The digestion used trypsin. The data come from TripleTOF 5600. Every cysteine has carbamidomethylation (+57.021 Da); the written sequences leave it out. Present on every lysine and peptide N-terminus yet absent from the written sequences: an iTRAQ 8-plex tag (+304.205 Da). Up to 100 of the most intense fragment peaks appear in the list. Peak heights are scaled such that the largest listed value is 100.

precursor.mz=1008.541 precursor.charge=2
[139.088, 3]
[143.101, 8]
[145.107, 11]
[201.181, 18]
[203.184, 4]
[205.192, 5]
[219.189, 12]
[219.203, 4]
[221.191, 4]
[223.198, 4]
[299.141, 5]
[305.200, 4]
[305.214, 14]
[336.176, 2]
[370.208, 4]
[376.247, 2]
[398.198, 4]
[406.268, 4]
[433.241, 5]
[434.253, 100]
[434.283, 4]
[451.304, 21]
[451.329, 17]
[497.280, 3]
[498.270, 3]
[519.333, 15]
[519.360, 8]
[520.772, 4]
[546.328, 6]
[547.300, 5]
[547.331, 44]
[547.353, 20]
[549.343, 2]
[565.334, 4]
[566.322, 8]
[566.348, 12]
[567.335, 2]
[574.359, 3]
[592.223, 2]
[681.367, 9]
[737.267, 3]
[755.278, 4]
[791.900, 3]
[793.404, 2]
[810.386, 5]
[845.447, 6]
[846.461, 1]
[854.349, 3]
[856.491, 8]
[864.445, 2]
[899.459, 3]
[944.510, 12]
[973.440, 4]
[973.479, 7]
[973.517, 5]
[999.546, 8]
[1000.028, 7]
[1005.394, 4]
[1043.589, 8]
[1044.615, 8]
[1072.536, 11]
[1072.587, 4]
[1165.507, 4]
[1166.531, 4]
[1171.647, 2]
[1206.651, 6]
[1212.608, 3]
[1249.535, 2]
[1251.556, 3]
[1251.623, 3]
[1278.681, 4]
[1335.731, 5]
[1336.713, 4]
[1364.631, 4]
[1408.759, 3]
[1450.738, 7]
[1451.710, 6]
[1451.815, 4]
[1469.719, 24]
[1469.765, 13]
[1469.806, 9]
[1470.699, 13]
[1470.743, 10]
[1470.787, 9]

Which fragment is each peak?
- 566.348: y2
- 681.367: y3
- 973.479: y5
- 1072.536: y6
- 1469.765: y10
- 434.253: b1
- 547.331: b2
- 1043.589: b7
- 1206.651: b8
- 1335.731: b9
- 1450.738: b10
- 793.404: y4-NH3
- 1451.710: y10-H2O
- 406.268: a1
- 999.546: precursor-H2O++
- 1000.028: precursor-NH3++
- 398.198: internal PSNV

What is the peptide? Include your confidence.
EIPSNVVYEDDK, very high

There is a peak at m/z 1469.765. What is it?
Peak m/z 1469.765 -> y10: the last 10 residues (PSNVVYEDDK), charge 1+.